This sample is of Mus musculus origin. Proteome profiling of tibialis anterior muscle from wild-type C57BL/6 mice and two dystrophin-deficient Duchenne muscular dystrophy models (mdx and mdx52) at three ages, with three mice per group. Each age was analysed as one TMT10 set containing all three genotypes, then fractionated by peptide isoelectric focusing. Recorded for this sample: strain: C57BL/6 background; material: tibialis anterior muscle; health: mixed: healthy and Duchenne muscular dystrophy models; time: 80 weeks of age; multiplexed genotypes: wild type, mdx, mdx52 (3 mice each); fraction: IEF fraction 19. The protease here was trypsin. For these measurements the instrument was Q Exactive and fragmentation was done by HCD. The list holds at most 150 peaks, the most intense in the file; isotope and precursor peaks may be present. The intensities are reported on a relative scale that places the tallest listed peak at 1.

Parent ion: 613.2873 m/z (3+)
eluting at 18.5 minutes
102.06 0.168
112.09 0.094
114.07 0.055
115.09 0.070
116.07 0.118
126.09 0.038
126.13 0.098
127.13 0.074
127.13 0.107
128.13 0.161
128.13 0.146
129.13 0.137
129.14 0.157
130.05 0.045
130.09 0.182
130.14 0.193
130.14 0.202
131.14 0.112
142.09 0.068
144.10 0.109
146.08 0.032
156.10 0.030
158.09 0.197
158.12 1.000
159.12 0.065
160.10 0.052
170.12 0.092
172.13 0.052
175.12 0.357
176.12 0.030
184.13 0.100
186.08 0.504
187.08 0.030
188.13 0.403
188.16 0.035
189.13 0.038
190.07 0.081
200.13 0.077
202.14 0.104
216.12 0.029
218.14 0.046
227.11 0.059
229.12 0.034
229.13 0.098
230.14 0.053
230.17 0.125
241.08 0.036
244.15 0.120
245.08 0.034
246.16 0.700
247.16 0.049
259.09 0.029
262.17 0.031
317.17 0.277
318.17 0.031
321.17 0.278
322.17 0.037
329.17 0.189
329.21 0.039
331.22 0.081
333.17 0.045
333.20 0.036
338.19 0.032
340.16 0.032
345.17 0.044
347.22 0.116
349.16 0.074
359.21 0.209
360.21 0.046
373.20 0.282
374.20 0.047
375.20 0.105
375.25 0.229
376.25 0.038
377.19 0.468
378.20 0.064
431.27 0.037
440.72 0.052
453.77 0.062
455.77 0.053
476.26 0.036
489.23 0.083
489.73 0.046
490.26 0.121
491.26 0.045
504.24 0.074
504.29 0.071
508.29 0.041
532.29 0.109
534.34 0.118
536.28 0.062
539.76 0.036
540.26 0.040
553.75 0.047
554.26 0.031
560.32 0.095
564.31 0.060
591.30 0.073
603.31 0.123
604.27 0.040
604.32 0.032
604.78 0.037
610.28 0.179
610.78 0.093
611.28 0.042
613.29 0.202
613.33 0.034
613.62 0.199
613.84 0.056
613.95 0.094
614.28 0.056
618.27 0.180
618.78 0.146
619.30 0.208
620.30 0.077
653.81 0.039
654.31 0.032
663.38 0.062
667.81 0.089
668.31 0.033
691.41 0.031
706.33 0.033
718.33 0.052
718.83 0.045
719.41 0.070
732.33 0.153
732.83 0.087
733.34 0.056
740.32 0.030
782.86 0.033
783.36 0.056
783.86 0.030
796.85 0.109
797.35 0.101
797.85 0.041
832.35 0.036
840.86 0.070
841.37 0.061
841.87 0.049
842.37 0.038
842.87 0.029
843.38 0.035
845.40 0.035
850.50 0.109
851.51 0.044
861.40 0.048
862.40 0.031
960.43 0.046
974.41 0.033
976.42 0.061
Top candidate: (tmt)-EMESRDEEVEEAR (prob. 99%)
Mods: a TMT 6/10/11-plex tag on the N-terminus; Monoisotopic mass: 1836.8363 Da; Explained intensity: 45%; Bond coverage: 12 of 12; Protein: Unconventional myosin-XVIIIa (Myo18a, Q9JMH9); Protein's organism: Mus musculus
Peak assignments:
  175.12 y_1 +R
  246.16 y_2 +A
  375.20 y_3 +E
  504.24 y_4 +E
  603.31 y_5 +V
  861.40 y_7 +EE
  976.42 y_8 +D
  610.28 y_10²⁺ +SR
  740.32 y_12²⁺ +ME
  359.21 b_1 +(tmt)-E
  490.26 b_2 +M
  619.30 b_3 +E
  706.33 b_4 +S
  489.23 b_6²⁺ +RD
  553.75 b_7²⁺ +E
  618.27 b_8²⁺ +E
  667.81 b_9²⁺ +V
  732.33 b_10²⁺ +E
  796.85 b_11²⁺ +E
  158.09 y_1-NH3
  229.13 y_2-NH3
  845.40 b_5-NH3
  960.43 b_6-NH3
  331.22 a_1
  591.30 a_3
  613.29 prec³⁺
  102.06 Imm-E
  112.09 Imm-R-NH3
  230.17 intact tag
  126.13 reporter
  127.13 reporter
  127.13 reporter
  128.13 reporter
  128.13 reporter
  129.13 reporter
  129.14 reporter
  130.14 reporter
  130.14 reporter
  131.14 reporter
  176.12 y_1 13C
  247.16 y_2 13C
  489.73 b_6²⁺ 13C
  491.26 b_2 13C
  554.26 b_7²⁺ 13C
  604.32 y_5 13C
  610.78 y_10²⁺ 13C
  611.28 y_10²⁺ 13C2
  613.62 prec³⁺ 13C
  613.95 prec³⁺ 13C2
  614.28 prec³⁺ 13C3
  618.78 b_8²⁺ 13C
  620.30 b_3 13C
  668.31 b_9²⁺ 13C
  732.83 b_10²⁺ 13C
  733.34 b_10²⁺ 13C2
  797.35 b_11²⁺ 13C
  797.85 b_11²⁺ 13C2
  862.40 y_7 13C